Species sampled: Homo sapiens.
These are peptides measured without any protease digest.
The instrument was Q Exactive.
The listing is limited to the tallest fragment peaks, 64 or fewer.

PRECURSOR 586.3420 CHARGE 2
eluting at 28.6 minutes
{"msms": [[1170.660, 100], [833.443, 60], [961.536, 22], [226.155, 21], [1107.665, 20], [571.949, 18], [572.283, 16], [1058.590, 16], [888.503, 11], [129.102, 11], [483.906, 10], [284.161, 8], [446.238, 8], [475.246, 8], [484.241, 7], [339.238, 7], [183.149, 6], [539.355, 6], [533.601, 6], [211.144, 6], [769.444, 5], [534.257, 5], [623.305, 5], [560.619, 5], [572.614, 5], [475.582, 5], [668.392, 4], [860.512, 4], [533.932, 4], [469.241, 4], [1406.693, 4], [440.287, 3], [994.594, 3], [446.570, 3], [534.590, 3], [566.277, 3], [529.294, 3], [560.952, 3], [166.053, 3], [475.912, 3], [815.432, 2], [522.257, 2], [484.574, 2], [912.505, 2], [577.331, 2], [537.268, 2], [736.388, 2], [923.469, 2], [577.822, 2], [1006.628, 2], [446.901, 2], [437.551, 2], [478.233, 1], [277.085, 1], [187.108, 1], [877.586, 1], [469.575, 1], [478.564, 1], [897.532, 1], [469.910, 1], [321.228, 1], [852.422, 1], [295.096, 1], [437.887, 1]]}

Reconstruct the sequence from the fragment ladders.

Neutral mass 1170.669 Da (precursor m/z 586.3420, 2+).

y-ion ladder, read starting at the C-terminus, from H2O plus a proton (19.018):
y1 166.053: +147.035 = M(+15.99)
y2 295.096: +129.043 = E
y4 522.257: +227.161 = a gap that fits K + V (order open)
y5 623.305: +101.048 = T
y6 736.388: +113.083 = L/I
y7 833.443: +97.055 = P
y8 961.536: +128.093 = K
y9 1058.590: +97.054 = P
Going from the last y ion to the whole peptide (MH+): 113.09 = L/I

For the b series, read from the N-terminus and start from a proton (1.007):
b2 211.144: +210.137 = a gap that fits L/I + P (order open)
b3 339.238: +128.094 = K
b? 877.586: +538.348 = residues not identified by this step
b? 1006.628: +129.042 = E
From the final b ion to the full peptide (MH+, water subtracted): 147.04 = M(+15.99)

What the steps support is LPKPLT<gap 227.161>EM[Oxidation]; they leave the rest open. Each L may be isoleucine.

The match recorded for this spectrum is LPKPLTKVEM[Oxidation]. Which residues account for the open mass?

Gap 227.161 -> KV (227.163)
The whole peptide comes to 1170.668 Da, against 1170.669 measured.

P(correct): 99%
Fragment annotation: 166.05 y1; 183.15 a2; 211.14 b2; 277.09 y2-H2O; 295.10 y2; 321.23 b3-H2O; 339.24 b3; 440.29 internal-KPLT; 522.26 y4; 539.36 internal-PLTKV; 577.33 precursor-H2O^2; 577.82 precursor-NH3^2; 623.31 y5; 668.39 internal-PLTKVE; 736.39 y6; 769.44 y7-CH4SO; 815.43 y7-H2O; 833.44 y7; 877.59 b8; 961.54 y8; 994.59 y9-CH4SO; 1006.63 b9; 1058.59 y9